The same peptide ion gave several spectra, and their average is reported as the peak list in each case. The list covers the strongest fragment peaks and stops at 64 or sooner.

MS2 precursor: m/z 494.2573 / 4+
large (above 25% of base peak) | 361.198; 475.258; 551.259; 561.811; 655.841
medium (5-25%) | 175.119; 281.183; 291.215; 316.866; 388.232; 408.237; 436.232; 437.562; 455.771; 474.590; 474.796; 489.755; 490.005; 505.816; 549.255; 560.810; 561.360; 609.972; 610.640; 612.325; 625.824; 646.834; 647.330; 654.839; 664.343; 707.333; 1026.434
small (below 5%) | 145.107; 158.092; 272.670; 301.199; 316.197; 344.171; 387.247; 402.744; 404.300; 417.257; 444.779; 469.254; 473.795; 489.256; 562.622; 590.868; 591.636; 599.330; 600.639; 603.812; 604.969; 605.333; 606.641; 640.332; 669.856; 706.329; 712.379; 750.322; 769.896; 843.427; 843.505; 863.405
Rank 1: [+144.1021]-GSFDISC[+57.0215]DK[+144.1021]DNK[+144.1021]R, probability 99%
Mods: an iTRAQ 4-plex tag on the N-terminus, carbamidomethylation on C7, an iTRAQ 4-plex tag on K9 and an iTRAQ 4-plex tag on K12
Formula: C74[13C]9H136N23[15N]3O27S
Theoretical neutral mass: 1973.0002 Da
Share of listed intensity explained: 64%
Residues whose order the peaks leave open: C7-D8, K9-D10, N11-K12
Matched peaks: y1 = 175.12, y3 = 561.36, y3^2+ = 281.18, y5^2+ = 474.80, y5^3+ = 316.87, y7^2+ = 612.33, y8^2+ = 655.84, y8^3+ = 437.56, y9^2+ = 712.38, y9^3+ = 475.26, y10^2+ = 769.90, y11^2+ = 843.43, y11^3+ = 562.62, y12^3+ = 591.64, b3 = 436.23, b4 = 551.26, b5 = 664.34, b8 = 1026.43, b10^2+ = 707.33, b12^3+ = 600.64, y1-17 = 158.09, y3-17^2+ = 272.67, y7-17^2+ = 603.81, y8-18^2+ = 646.83, y8-17^2+ = 647.33, a3 = 408.24, p-18^4+ = 489.76, p-17^4+ = 490.01, internal NK[+144.1021] = 387.25, internal DK[+144.1021] = 388.23, cleaved tag = 145.11

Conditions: Sample species: Plasmodium falciparum. Dissociation method: HCD.